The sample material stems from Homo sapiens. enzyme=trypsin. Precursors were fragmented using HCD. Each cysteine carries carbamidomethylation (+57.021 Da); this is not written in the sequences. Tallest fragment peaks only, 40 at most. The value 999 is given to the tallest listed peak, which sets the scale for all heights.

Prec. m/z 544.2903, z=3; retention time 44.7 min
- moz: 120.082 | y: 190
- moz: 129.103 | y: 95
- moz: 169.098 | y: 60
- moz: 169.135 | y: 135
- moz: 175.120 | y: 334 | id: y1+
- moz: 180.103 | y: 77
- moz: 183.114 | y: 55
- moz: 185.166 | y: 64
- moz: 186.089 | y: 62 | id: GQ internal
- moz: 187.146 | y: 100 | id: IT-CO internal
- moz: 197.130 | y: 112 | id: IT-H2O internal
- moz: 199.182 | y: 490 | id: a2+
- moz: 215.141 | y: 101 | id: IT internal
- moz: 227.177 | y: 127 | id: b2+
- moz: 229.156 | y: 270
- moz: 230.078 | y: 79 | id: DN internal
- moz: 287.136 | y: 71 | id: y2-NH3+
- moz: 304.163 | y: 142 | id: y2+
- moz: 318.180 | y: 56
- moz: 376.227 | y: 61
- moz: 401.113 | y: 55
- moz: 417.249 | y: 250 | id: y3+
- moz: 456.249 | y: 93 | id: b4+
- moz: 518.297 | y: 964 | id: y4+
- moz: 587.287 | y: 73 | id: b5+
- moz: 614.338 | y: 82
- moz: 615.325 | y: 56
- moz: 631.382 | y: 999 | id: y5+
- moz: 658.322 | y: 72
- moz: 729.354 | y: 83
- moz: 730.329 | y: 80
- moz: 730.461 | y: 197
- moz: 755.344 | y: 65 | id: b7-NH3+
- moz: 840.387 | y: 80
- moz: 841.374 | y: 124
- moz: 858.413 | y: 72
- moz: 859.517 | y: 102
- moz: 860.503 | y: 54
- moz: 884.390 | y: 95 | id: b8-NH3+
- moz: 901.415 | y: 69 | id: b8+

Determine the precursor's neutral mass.
1629.849 Da [(m/z − 1.00728) × 3].

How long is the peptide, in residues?
Length: 14 residues.

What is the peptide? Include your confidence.
#1 IIDNMGQEVITLER [almost certain]

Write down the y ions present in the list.
y1, y2, y3, y4 and y5.